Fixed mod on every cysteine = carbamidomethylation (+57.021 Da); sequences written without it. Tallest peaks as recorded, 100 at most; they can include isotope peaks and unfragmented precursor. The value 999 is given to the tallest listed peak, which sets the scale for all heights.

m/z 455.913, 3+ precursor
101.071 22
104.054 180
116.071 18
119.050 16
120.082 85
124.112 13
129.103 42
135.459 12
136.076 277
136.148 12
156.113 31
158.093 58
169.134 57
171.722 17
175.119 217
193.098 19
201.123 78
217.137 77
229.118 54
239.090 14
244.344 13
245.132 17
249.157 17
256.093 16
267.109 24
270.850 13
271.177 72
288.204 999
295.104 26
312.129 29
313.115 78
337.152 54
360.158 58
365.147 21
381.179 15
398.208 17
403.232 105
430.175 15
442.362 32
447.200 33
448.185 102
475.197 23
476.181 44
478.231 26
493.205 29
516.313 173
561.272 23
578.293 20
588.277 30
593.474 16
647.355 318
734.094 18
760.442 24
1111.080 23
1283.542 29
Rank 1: QGSGYLIMLDIR
Estimated confidence: 0.99
Modifications: none
Formula: C60H100N16O18S
Order not shown by the fragments: Q1-Y5
Explained peaks: 101.07: a1, 104.05: imm. M, 136.08: imm. Y, 158.09: a2, 175.12: y1, 201.12: internal LD-CO, 217.14: internal IM-CO, 229.12: internal LD, 245.13: internal IM, 256.09: b3-NH3, 271.18: y2-NH3, 288.20: y2, 312.13: b4-H2O, 313.12: b4-NH3, 360.16: internal MLD, 365.15: internal GSGY, 403.23: y3, 475.20: b5-H2O, 476.18: b5-NH3, 493.21: b5, 516.31: y4, 588.28: b6-H2O, 647.36: y5, 760.44: y6

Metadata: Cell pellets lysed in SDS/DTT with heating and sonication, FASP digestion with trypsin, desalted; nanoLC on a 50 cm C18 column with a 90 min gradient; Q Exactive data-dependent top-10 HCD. Sample details: material: cell pellet. The proteins had been digested by trypsin. Spectra from Q Exactive.